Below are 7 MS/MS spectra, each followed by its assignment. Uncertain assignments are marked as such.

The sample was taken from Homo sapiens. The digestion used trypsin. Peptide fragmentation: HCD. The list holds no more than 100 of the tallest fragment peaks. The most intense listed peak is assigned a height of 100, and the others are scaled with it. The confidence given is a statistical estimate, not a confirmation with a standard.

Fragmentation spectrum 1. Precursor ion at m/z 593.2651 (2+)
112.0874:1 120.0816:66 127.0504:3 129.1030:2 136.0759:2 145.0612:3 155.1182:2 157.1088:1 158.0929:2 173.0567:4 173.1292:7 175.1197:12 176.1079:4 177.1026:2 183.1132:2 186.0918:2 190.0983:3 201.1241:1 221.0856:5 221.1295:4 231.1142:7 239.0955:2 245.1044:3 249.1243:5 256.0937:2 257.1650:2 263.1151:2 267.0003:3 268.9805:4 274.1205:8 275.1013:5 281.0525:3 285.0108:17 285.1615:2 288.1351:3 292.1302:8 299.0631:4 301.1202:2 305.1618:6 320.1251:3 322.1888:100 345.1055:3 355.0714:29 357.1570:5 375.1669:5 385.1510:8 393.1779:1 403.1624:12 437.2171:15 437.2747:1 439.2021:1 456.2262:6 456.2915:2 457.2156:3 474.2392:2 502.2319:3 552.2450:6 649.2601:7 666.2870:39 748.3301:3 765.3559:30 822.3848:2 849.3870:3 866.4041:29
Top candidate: N[+0.9840]GFTVNDDFR (almost certain)
Molecular formula: C51H72N14O19
Matched intensity: 71%
Peak assignments:
- immonium R-NH3, 112.0874
- immonium F, 120.0816
- a2, 145.0612
- y1-H2O, 157.1088
- y1-NH3, 158.0929
- b2, 173.0567
- int(TV-CO), 173.1292
- y1, 175.1197
- int(TV-H2O), 183.1132
- int(TV), 201.1241
- int(FT-CO), 221.1295
- int(FT-H2O), 231.1142
- int(FT), 249.1243
- a3, 292.1302
- y2-NH3, 305.1618
- b3, 320.1251
- y2, 322.1888
- int(NDD), 345.1055
- b4-H2O, 403.1624
- y3, 437.2171
- b5-H2O, 502.2319
- y4, 552.2450
- y5-NH3, 649.2601
- y5, 666.2870
- y6-NH3, 748.3301
- y6, 765.3559
- y7, 866.4041

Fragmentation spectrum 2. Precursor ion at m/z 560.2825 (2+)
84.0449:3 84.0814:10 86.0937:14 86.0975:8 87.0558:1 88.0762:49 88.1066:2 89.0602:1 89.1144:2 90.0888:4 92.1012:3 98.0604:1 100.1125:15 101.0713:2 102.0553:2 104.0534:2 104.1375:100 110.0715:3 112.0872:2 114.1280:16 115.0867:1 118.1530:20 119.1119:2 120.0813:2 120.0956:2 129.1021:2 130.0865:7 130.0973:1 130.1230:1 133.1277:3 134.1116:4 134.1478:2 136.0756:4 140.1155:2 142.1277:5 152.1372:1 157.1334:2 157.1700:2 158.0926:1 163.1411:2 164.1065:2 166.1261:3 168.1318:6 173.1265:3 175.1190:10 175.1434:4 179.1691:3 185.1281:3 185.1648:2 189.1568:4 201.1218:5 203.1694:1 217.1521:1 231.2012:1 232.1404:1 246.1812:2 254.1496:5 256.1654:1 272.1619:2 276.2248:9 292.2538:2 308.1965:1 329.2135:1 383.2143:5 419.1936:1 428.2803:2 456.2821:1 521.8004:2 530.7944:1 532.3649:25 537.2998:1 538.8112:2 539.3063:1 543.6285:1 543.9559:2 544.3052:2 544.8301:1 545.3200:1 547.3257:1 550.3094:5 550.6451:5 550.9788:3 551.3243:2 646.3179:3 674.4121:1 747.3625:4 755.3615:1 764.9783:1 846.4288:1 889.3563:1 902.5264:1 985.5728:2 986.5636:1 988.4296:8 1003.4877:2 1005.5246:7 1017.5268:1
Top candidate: MAAVTMSVPGR (about even)
Peak assignments:
- immonium M, 104.0534
- immonium R-NH3, 112.0872
- y1-NH3, 158.0926
- y1, 175.1190
- y2, 232.1404

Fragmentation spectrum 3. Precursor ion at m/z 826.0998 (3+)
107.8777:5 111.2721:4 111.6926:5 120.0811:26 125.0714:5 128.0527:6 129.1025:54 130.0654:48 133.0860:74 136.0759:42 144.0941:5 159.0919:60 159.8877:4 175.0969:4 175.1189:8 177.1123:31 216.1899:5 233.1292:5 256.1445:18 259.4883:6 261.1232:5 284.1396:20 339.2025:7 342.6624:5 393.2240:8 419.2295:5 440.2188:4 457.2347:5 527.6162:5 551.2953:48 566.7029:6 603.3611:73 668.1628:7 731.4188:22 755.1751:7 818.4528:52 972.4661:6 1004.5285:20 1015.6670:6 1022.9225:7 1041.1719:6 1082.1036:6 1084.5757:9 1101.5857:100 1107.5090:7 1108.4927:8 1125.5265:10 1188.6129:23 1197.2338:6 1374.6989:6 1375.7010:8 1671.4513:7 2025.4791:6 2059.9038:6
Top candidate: VKPLQGEFTTWSPWSQPLAFR isolated at M+1 (highly likely)
Molecular formula: C118H171N29O30
Matched intensity: 54%
Peak assignments:
- immonium F, 120.0811
- immonium W, 159.0919
- y1, 175.1189
- int(PW-CO), 256.1445
- int(PW), 284.1396
- int(PLQ), 339.2025
- y3, 393.2240
- b10^2, 551.2953
- y5, 603.3611
- y6, 731.4188
- y7, 818.4528
- y8, 1004.5285
- b10-NH3, 1084.5757
- b10, 1101.5857
- y10, 1188.6129
- b12, 1374.6989
- b12 iso1, 1375.7010

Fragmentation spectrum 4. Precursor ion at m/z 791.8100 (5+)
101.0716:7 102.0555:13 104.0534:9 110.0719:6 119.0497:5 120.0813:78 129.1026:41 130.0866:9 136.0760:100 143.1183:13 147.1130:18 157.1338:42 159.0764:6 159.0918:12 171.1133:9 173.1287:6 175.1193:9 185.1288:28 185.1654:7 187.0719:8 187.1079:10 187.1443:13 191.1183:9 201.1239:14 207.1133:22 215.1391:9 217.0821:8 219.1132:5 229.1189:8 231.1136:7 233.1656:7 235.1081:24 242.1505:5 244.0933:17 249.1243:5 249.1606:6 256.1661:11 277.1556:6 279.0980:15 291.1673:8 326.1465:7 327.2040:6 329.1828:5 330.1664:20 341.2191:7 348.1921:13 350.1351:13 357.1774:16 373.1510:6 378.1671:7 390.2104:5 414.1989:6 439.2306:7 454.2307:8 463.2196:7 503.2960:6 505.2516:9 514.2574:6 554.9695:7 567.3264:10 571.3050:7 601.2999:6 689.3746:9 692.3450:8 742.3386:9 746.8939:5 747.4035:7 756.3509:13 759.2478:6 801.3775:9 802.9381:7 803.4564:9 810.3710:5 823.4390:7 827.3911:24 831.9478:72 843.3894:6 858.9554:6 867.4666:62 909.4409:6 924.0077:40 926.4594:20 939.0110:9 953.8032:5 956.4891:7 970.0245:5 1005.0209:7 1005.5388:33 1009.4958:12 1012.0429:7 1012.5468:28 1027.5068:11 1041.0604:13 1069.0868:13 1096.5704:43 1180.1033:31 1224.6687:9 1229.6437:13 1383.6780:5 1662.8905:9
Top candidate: AIAANEADAVTLDAGLVYDAYLAPNNLKPVVAEFYGSK isolated at M+1 (highly likely)
Molecular formula: C180H277N43O57
Matched intensity: 78%
Peak assignments:
- immonium E, 102.0555
- immonium F, 120.0813
- y1-H2O, 129.1026
- y1-NH3, 130.0866
- immonium Y, 136.0760
- int(AV-CO), 143.1183
- y1, 147.1130
- a2, 157.1338
- int(AD-CO), 159.0764
- int(AV), 171.1133
- int(VT-CO), 173.1287
- b2, 185.1288
- int(AD), 187.0719
- int(TL-CO), 187.1443
- int(VT), 201.1239
- int(AY-CO), 207.1133
- int(TL), 215.1391
- int(LD), 229.1189
- int(AY), 235.1081
- int(AGL), 242.1505
- int(NE), 244.0933
- int(YL-CO), 249.1606
- b3, 256.1661
- int(YL), 277.1556
- int(YD), 279.0980
- y3, 291.1673
- int(PNN), 326.1465
- b4, 327.2040
- int(TLD), 330.1664
- int(AGLV), 341.2191
- int(AYL), 348.1921
- int(YDA), 350.1351
- int(ADAV), 357.1774
- int(VYD), 378.1671
- int(PNNL), 439.2306
- y4, 454.2307
- int(DAYL), 463.2196
- y15^3, 554.9695
- int(PNNLK), 567.3264
- y5, 601.2999
- b8, 756.3509
- y7, 801.3775
- b9-NH3, 810.3710
- y15-NH3^2, 823.4390
- b9, 827.3911
- y15^2, 831.9478
- y16-NH3^2, 858.9554
- y16^2, 867.4666
- b10-NH3, 909.4409
- y17^2, 924.0077
- b10, 926.4594
- y18^2, 1005.5388
- b11-H2O, 1009.4958
- b11, 1027.5068
- y19^2, 1041.0604
- y10, 1096.5704
- y21^2, 1180.1033
- y11, 1224.6687
- y22^2, 1229.6437
- b15, 1383.6780
- y15, 1662.8905

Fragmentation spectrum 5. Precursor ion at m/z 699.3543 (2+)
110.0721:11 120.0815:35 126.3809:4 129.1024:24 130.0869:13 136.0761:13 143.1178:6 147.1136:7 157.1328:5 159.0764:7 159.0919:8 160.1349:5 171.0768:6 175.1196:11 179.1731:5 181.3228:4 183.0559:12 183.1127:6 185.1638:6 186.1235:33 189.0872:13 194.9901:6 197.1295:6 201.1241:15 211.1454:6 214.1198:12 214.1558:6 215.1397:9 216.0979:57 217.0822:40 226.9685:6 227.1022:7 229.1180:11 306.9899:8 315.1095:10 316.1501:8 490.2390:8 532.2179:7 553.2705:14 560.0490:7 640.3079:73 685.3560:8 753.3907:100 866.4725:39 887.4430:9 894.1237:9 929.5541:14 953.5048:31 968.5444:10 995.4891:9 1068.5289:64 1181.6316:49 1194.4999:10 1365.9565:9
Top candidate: SQ[+0.9840]LDSILSNYTR (highly likely); or SQLDSILSNYTR isolated at M+1 (less likely)
A deamidated peptide is hard to tell from a heavier isotope of the unmodified one.
Molecular formula: C59H96N16O23
Matched intensity: 54%
Peak assignments, taking the likeliest candidate:
- immonium Y, 136.0761
- y1, 175.1196
- int(SI-H2O), 183.1127
- a2, 189.0872
- int(SI), 201.1241
- b2, 217.0822
- int(LD), 229.1180
- int(LDS), 316.1501
- b5, 532.2179
- y4, 553.2705
- y5, 640.3079
- y6, 753.3907
- y7, 866.4725
- y8, 953.5048
- y9, 1068.5289
- y10, 1181.6316

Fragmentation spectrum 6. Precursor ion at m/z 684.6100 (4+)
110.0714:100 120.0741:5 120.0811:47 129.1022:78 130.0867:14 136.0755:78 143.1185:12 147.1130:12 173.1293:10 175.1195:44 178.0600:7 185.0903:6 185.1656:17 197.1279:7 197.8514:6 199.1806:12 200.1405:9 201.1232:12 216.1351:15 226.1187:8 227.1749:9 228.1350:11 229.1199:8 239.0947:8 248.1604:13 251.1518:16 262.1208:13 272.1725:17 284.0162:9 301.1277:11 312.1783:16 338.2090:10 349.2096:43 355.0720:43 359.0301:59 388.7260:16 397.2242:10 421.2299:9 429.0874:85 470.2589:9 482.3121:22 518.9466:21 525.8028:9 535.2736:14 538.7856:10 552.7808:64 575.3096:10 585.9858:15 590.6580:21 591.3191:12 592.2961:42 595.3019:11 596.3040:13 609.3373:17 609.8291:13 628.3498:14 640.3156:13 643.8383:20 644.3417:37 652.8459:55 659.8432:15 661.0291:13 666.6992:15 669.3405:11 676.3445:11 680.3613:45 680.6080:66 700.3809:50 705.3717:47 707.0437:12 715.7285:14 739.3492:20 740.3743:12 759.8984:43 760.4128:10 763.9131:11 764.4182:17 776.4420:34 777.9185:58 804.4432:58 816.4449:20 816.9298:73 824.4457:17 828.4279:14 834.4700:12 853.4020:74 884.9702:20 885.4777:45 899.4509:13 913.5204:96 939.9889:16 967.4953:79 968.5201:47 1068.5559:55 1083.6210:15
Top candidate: ISRFSNVYHLSIHISKNFGADTTK (almost certain)
Molecular formula: C123H191N35O36
Matched intensity: 54%
Peak assignments:
- immonium H, 110.0714
- immonium F, 120.0811
- y1-H2O, 129.1022
- y1-NH3, 130.0867
- immonium Y, 136.0755
- y1, 147.1130
- a2, 173.1293
- b2, 201.1232
- int(SK), 216.1351
- y2, 248.1604
- int(HL), 251.1518
- int(NF), 262.1208
- int(YH), 301.1277
- y3, 349.2096
- b13^3, 518.9466
- y5, 535.2736
- b9^2, 552.7808
- b5, 591.3191
- y6, 592.2961
- b16^3, 628.3498
- b11-H2O^2, 643.8383
- b11^2, 652.8459
- y12^2, 659.8432
- precursor-NH3^4, 680.3613
- precursor-NH3^4 iso1, 680.6080
- b12-H2O^2, 700.3809
- b6, 705.3717
- y7, 739.3492
- y14^2, 759.8984
- a7, 776.4420
- b13^2, 777.9185
- b7, 804.4432
- y15^2, 816.4449
- b14^2, 834.4700
- y8, 853.4020
- y16^2, 884.9702
- b8, 967.4953

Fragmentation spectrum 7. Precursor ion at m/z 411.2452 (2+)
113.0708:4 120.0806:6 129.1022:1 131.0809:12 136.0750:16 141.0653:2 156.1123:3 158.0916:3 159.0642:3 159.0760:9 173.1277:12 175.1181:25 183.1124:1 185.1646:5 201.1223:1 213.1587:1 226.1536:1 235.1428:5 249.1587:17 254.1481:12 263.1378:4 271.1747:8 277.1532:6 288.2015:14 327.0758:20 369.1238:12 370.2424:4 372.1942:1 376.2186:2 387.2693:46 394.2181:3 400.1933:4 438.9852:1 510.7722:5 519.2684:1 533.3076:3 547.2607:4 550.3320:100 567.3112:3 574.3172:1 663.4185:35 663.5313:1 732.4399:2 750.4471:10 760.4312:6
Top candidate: ASLYVIR (almost certain)
Molecular formula: C38H64N10O10
Matched intensity: 81%
Peak assignments:
- a2, 131.0809
- immonium Y, 136.0750
- b2-H2O, 141.0653
- y1-NH3, 158.0916
- b2, 159.0760
- int(SL-CO), 173.1277
- y1, 175.1181
- int(SL-H2O), 183.1124
- int(VI-CO), 185.1646
- int(SL), 201.1223
- int(VI), 213.1587
- int(YV-CO), 235.1428
- int(LY-CO), 249.1587
- b3-H2O, 254.1481
- int(YV), 263.1378
- y2-NH3, 271.1747
- int(LY), 277.1532
- y2, 288.2015
- y3-NH3, 370.2424
- int(LYV), 376.2186
- y3, 387.2693
- y4-NH3, 533.3076
- y4, 550.3320
- y5, 663.4185
- y6-H2O, 732.4399
- y6, 750.4471